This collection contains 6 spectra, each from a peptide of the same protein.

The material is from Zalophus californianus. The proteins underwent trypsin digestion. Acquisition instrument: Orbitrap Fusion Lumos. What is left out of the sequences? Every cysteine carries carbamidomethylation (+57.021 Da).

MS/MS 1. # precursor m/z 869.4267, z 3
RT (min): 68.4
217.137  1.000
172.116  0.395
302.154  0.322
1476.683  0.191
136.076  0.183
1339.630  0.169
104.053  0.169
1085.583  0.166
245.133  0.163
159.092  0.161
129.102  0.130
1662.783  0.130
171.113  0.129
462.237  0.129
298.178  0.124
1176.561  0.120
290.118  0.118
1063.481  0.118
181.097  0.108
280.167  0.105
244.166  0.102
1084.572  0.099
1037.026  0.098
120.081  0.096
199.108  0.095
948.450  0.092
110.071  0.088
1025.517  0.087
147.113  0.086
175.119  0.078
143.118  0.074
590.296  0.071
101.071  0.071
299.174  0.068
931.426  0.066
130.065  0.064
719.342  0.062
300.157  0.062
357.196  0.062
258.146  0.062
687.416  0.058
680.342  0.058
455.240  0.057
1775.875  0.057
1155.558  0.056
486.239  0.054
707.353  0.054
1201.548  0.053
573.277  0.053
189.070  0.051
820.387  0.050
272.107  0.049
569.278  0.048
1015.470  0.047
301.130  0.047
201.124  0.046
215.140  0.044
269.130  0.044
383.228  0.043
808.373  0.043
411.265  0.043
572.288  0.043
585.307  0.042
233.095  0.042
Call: MIGMTPTVISVHYLDQTEQWEK, probability 0.99
Matched peaks:
- 217.14: a2
- 302.15: b3
- 1476.68: y11
- 136.08: immonium Y
- 1339.63: y10
- 104.05: immonium M
- 245.13: b2
- 159.09: immonium W
- 129.10: y1-H2O
- 1662.78: y13
- 171.11: internal IG
- 462.24: y3
- 298.18: internal PTV
- 1176.56: y9
- 290.12: internal GMT
- 1063.48: y8
- 181.10: internal TP-H2O
- 280.17: internal PTV-H2O
- 1037.03: y17 2+
- 199.11: internal TP
- 948.45: y7
- 110.07: immonium H
- 147.11: y1
- 143.12: internal IG-CO
- 590.30: y4
- 101.07: immonium Q
- 931.43: y7-NH3
- 719.34: y5
- 300.16: internal TPT
- 258.15: y2-H2O
- 1775.88: y14
- 573.28: y4-NH3
- 189.07: internal GM
- 820.39: y6
- 272.11: internal GMT-H2O
- 301.13: internal HY
- 201.12: internal TV
- 411.27: internal PTVI
- 572.29: y4-H2O
- 233.10: internal MT

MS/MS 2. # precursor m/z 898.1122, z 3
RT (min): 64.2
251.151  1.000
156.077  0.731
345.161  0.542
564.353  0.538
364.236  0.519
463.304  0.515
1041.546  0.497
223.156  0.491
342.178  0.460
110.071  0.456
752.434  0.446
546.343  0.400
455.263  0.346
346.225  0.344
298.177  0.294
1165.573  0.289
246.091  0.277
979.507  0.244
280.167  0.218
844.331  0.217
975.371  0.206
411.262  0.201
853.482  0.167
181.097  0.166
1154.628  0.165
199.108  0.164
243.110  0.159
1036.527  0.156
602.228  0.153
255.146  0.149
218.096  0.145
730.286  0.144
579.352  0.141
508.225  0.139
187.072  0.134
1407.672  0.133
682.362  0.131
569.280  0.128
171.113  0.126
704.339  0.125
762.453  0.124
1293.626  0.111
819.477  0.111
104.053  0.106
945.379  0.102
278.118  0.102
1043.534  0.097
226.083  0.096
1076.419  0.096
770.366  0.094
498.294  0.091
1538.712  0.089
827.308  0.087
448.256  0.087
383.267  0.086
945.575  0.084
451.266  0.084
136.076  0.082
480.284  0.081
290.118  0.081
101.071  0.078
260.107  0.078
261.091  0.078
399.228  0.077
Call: HLIVTPTGCGEQNMIGMTPTVISVH, probability 0.99
Matched peaks:
- 251.15: b2
- 156.08: y1
- 564.35: b5
- 364.24: b3
- 463.30: b4
- 1041.55: y10
- 223.16: a2
- 342.18: y3
- 110.07: immonium H
- 752.43: y7
- 546.34: b5-H2O
- 455.26: y4
- 346.23: b3-H2O
- 298.18: internal VTP
- 1165.57: b11
- 246.09: internal NM
- 979.51: b9
- 280.17: internal VTP-H2O
- 411.26: internal IVTP
- 853.48: y8
- 181.10: internal TP-H2O
- 1154.63: y11
- 199.11: internal TP
- 243.11: internal QN
- 1036.53: b10
- 602.23: internal PTGCGE
- 255.15: y2
- 218.10: internal NM-CO
- 187.07: internal GE
- 1407.67: b13
- 171.11: internal IG
- 704.34: b13 2+
- 762.45: b7
- 1293.63: b12
- 819.48: b8
- 104.05: immonium M
- 498.29: internal PTVIS
- 1538.71: b14
- 290.12: internal GMT
- 101.07: immonium Q
- 399.23: internal VTPT

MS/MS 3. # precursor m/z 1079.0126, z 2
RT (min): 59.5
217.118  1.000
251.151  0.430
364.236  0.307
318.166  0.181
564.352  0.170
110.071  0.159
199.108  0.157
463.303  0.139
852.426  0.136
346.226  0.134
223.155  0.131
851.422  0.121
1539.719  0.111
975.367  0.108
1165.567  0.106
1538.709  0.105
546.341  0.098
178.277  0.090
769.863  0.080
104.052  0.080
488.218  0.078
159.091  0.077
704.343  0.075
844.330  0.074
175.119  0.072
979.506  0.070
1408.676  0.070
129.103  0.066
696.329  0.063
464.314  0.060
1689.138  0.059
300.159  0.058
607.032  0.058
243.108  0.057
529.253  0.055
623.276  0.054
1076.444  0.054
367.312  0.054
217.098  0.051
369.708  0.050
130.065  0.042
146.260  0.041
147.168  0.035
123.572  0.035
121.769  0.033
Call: HLIVTPTGCGEQNMIGMTPT, probability 0.99
Matched peaks:
- 217.12: y2
- 251.15: b2
- 364.24: b3
- 318.17: y3
- 564.35: b5
- 110.07: immonium H
- 199.11: y2-H2O
- 463.30: b4
- 346.23: b3-H2O
- 223.16: a2
- 1539.72: b14 isotope
- 1165.57: b11
- 1538.71: b14
- 546.34: b5-H2O
- 769.86: b14 2+
- 104.05: immonium M
- 488.22: y5-H2O
- 704.34: b13 2+
- 979.51: b9
- 300.16: y3-H2O
- 243.11: internal QN

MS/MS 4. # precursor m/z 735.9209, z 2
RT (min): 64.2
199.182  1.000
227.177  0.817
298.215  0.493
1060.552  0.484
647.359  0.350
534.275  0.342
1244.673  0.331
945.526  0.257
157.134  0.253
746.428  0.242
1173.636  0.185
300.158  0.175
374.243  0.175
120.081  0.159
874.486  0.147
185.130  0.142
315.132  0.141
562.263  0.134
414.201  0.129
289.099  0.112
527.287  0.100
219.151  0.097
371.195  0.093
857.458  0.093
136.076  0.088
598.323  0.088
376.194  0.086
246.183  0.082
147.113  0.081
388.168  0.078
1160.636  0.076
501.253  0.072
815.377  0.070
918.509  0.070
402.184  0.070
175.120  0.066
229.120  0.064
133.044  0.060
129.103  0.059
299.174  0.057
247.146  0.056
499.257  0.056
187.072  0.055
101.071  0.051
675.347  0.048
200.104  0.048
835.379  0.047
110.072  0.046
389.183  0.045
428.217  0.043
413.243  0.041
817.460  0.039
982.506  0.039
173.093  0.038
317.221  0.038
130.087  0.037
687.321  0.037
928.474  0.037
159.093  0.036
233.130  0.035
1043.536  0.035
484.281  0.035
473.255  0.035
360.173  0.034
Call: LIAIDAQVLCGAVK, probability 0.99
Matched peaks:
- 199.18: a2
- 227.18: b2
- 298.22: b3
- 1060.55: y10
- 647.36: y6
- 534.28: y5
- 1244.67: y12
- 945.53: y9
- 157.13: internal IA-CO
- 746.43: y7
- 1173.64: y11
- 300.16: internal AID
- 374.24: y4
- 874.49: y8
- 185.13: internal IA
- 315.13: internal DAQ
- 414.20: internal DAQV
- 289.10: internal CGA
- 371.20: internal AIDA
- 857.46: y8-NH3
- 246.18: y2
- 147.11: y1
- 388.17: internal CGAV
- 501.25: internal QVLC
- 402.18: internal LCGA
- 229.12: internal ID
- 133.04: immonium C(cam)
- 129.10: y1-H2O
- 299.17: internal AQV
- 187.07: internal DA
- 101.07: immonium Q
- 200.10: internal AQ
- 428.22: internal IDAQ
- 413.24: internal IAID
- 317.22: y3
- 130.09: y1-NH3

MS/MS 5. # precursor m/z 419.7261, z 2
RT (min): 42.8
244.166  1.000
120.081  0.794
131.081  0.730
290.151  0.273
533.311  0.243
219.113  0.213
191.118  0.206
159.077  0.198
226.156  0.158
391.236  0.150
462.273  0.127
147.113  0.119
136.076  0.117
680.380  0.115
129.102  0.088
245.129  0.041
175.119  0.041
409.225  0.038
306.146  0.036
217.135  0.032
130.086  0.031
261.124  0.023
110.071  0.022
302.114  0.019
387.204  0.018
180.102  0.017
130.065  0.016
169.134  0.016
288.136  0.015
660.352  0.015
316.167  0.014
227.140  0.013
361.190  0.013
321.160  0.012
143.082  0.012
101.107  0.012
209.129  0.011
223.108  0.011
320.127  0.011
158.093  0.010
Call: SAFAAFPK, probability 0.99
Matched peaks:
- 244.17: y2
- 120.08: immonium F
- 131.08: a2
- 290.15: internal AFA
- 533.31: y5
- 219.11: internal AF
- 191.12: internal AF-CO
- 159.08: b2
- 226.16: y2-H2O
- 391.24: y3
- 462.27: y4
- 147.11: y1
- 680.38: y6
- 129.10: y1-H2O
- 245.13: internal FP
- 306.15: b3
- 217.14: internal FP-CO
- 130.09: y1-NH3
- 387.20: internal AAFP
- 288.14: b3-H2O
- 316.17: internal AFP
- 227.14: y2-NH3
- 361.19: internal AFAA
- 143.08: internal AA
- 101.11: immonium K

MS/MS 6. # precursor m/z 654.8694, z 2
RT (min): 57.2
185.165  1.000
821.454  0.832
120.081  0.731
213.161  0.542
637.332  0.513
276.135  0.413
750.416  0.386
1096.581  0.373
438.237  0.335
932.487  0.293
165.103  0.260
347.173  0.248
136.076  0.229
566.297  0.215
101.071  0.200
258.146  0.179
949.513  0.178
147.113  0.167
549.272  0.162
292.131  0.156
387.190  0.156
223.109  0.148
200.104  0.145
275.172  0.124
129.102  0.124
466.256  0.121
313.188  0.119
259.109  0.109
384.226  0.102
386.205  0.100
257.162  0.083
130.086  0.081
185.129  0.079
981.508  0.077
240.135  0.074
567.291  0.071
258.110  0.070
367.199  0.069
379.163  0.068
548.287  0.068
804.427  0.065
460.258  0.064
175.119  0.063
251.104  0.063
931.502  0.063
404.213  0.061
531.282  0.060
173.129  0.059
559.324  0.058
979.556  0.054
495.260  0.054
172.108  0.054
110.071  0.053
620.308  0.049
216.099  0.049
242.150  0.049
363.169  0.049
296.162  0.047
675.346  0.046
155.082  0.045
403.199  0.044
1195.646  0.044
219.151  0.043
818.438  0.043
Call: LVFQALAQYQK, probability 0.99
Matched peaks:
- 185.17: a2
- 821.45: y7
- 120.08: immonium F
- 213.16: b2
- 637.33: y5
- 276.14: internal FQ
- 750.42: y6
- 1096.58: y9
- 438.24: y3
- 932.49: y8-NH3
- 347.17: internal FQA
- 136.08: immonium Y
- 566.30: y4
- 101.07: immonium Q
- 258.15: y2-NH3
- 949.51: y8
- 147.11: y1
- 549.27: y4-NH3
- 292.13: internal QY
- 200.10: internal QA
- 275.17: y2
- 129.10: y1-H2O
- 313.19: internal QAL
- 384.23: internal QALA
- 257.16: y2-H2O
- 130.09: y1-NH3
- 185.13: internal AL
- 367.20: y6-NH3 2+
- 548.29: y4-H2O
- 804.43: y7-NH3
- 460.26: internal FQAL
- 559.32: b5
- 172.11: internal QA-CO
- 620.31: y5-NH3
- 363.17: internal AQY
- 1195.65: y10

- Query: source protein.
  Complement C3 (C3, A0A6J2C6Z1).